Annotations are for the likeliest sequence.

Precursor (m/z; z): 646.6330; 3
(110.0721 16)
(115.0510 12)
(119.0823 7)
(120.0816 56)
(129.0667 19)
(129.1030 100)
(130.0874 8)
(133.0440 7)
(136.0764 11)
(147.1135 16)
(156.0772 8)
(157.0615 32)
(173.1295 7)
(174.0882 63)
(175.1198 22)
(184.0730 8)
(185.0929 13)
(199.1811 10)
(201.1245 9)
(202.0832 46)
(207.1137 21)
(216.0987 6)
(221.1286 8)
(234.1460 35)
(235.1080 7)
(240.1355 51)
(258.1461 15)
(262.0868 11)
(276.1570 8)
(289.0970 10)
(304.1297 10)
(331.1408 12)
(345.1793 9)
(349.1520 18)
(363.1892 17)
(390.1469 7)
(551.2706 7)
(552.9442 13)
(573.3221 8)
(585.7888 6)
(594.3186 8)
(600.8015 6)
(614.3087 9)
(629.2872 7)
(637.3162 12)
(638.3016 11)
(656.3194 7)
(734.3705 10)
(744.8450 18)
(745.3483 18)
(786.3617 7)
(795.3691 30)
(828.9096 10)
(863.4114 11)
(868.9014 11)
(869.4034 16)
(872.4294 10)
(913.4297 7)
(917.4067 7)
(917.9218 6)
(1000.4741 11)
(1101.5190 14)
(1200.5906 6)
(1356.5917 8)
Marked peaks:
234.1460: y2 +KS
363.1892: y3 +E
734.3705: y7
863.4114: y8 +E
1000.4741: y9 +H
1101.5190: y10 +T
551.2706: y10++
1200.5906: y11 +V
600.8015: y11++
744.8450: y13++ +C[Carbamidomethyl]Q
795.3691: y14++ +T
868.9014: y15++ +F
202.0832: b2 +NS
349.1520: b3 +F
345.1793: y3-H2O
656.3194: y12-NH3++
786.3617: y14-H2O++
184.0730: b2-H2O
331.1408: b3-H2O
174.0882: a2
173.1295: int. VT-CO
201.1245: int. VT
207.1137: int. SF-CO
216.0987: int. NT
235.1080: int. SF
240.1355: int. EK-H2O
258.1461: int. EK
262.0868: int. TC[Carbamidomethyl]
289.0970: int. C[Carbamidomethyl]Q
390.1469: int. TC[Carbamidomethyl]Q
110.0721: Imm-H
120.0816: Imm-F
133.0440: Imm-C(cam)
745.3483: y13++ isotope
869.4034: y15++ isotope
Best match: NSFTC[Carbamidomethyl]QVTHEGNTVEKS
Posterior probability: 99%
Other possibilities: none close
PTMs: carbamidomethylation on C5; Calculated monoisotopic mass: 1936.8585 Da; Intensity explained: 60%; Cleavages seen: 10 of 16; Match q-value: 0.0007; Observed mass: 1936.877 Da; Specificity: one end was not made by the enzyme; Order not shown by the fragments: N1-S2, C5-Q6, G11-V14, K16-S17

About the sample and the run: Sample origin: Homo sapiens. Enzyme: trypsin. Instrument: Q Exactive; fragmentation: HCD.